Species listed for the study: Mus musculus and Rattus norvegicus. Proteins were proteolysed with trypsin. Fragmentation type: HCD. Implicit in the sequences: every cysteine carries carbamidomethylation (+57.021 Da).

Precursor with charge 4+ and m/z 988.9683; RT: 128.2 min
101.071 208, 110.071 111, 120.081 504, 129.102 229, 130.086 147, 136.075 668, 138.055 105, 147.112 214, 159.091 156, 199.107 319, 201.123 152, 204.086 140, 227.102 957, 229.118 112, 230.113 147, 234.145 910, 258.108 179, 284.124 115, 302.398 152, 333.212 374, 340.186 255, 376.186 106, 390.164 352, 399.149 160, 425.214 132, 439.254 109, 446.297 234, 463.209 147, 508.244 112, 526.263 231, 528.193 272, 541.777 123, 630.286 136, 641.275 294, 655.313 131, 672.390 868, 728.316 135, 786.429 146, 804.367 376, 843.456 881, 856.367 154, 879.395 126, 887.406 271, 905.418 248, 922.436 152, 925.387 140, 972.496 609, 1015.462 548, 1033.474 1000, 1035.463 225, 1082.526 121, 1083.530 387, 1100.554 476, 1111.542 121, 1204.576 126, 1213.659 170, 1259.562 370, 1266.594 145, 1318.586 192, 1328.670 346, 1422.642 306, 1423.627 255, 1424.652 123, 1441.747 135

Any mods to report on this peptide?
No reportable modification.

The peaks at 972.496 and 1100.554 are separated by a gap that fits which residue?
That is a gap of 128.058, so it matches glutamine (Q) (residue mass 128.059).

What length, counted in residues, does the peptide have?
35 residues long.

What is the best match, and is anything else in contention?
SSIHTFMTQPEYPADDELSQSFLDIQEGNPELVSK
Confidence in the match: very strong

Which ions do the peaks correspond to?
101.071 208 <Imm-Q>, 110.071 111 <Imm-H>, 120.081 504 <Imm-F>, 129.102 229 <y1-H2O>, 130.086 147 <y1-NH3>, 136.075 668 <Imm-Y>, 138.055 105 <none>, 147.112 214 <y1>, 159.091 156 <none>, 199.107 319 <int PE-CO>, 201.123 152 <int SI>, 204.086 140 <none>, 227.102 957 <int PE>, 229.118 112 <int LD>, 230.113 147 <int TQ>, 234.145 910 <y2>, 258.108 179 <int QE>, 284.124 115 <int PAD>, 302.398 152 <none>, 333.212 374 <y3>, 340.186 255 <int PEL>, 376.186 106 <int FLD>, 390.164 352 <int PEY>, 399.149 160 <int PADD>, 425.214 132 <b4>, 439.254 109 <int PELV>, 446.297 234 <y4>, 463.209 147 <none>, 508.244 112 <b5-H2O>, 526.263 231 <b5>, 528.193 272 <int PADDE>, 541.777 123 <y10-H2O 2+>, 630.286 136 <b11 2+>, 641.275 294 <int PADDEL>, 655.313 131 <b6-H2O>, 672.390 868 <y6>, 728.316 135 <none>, 786.429 146 <y7>, 804.367 376 <b7>, 843.456 881 <y8>, 856.367 154 <none>, 879.395 126 <none>, 887.406 271 <b8-H2O>, 905.418 248 <b8>, 922.436 152 <none>, 925.387 140 <none>, 972.496 609 <y9>, 1015.462 548 <b9-H2O>, 1033.474 1000 <b9>, 1035.463 225 <none>, 1082.526 121 <none>, 1083.530 387 <y10-NH3>, 1100.554 476 <y10>, 1111.542 121 <none>, 1204.576 126 <none>, 1213.659 170 <none>, 1259.562 370 <b11>, 1266.594 145 <none>, 1318.586 192 <none>, 1328.670 346 <y12>, 1422.642 306 <b12>, 1423.627 255 <b12 13C>, 1424.652 123 <b12 13C2>, 1441.747 135 <y13>

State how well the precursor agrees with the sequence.
Calc. m/z 988.9663, error +2.0 ppm.